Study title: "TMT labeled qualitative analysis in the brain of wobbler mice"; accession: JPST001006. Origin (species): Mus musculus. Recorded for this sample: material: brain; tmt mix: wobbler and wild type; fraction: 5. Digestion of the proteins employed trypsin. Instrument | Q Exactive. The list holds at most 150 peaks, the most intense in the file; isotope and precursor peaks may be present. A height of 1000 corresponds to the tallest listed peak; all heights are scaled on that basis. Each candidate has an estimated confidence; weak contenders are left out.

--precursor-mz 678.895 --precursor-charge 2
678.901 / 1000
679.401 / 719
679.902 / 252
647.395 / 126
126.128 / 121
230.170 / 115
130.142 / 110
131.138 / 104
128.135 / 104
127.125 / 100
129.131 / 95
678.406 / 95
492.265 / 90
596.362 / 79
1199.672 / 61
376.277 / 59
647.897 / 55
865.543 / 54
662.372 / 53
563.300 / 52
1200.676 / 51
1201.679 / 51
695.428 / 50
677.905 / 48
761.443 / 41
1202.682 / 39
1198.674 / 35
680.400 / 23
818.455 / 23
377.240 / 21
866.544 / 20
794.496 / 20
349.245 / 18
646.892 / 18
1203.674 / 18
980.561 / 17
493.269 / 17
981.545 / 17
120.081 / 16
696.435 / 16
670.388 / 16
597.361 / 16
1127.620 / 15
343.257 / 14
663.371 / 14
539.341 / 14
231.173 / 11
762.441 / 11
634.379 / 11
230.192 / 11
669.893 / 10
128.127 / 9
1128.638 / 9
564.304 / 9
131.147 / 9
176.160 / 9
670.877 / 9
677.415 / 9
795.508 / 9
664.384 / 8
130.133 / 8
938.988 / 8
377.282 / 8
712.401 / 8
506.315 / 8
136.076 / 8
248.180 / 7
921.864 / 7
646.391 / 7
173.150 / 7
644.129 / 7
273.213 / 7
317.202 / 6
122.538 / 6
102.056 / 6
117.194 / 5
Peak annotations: 678.901 (precursor²⁺) | 679.401 (precursor²⁺ 13C) | 679.902 (precursor²⁺ 13C2) | 126.128 (reporter ion) | 230.170 (whole tag) | 130.142 (reporter ion) | 131.138 (reporter ion) | 128.135 (reporter ion) | 127.125 (reporter ion) | 129.131 (reporter ion) | 492.265 (b2) | 596.362 (y3) | 376.277 (y1) | 865.543 (y6) | 662.372 (b4) | 563.300 (b3) | 695.428 (y4) | 761.443 (b5) | 680.400 (precursor²⁺ 13C3) | 818.455 (b6) | 377.240 (b1) | 866.544 (y6 13C) | 794.496 (y5) | 349.245 (a1) | 980.561 (y7) | 493.269 (b2 13C) | 120.081 (immonium F) | 696.435 (y4 13C) | 670.388 (precursor-NH3²⁺) | 597.361 (y3 13C) | 663.371 (b4 13C) | 539.341 (y2) | 231.173 (whole tag 13C) | 762.441 (b5 13C) | 634.379 (a4) | 669.893 (precursor-H2O²⁺) | 128.127 (reporter ion) | 564.304 (b3 13C) | 131.147 (reporter ion) | 677.415 (y4-H2O) | 130.133 (reporter ion) | 377.282 (y1 13C) | 136.076 (immonium Y)
Top candidate: [+229.1629]-FDAVVGYK[+229.1629]
Conf.: 0.99
PTMs: a TMT 6/10/11-plex tag on the N-terminus and a TMT 6/10/11-plex tag on K8; Molecular formula: C59[13C]8H103N11[15N]2O16; Calculated monoisotopic mass: 1355.7855 Da; Intensity explained: 82%; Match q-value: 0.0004; Protein: Estradiol 17-beta-dehydrogenase 11 (Hsd17b11, Q9EQ06); Residues the ladder does not order: none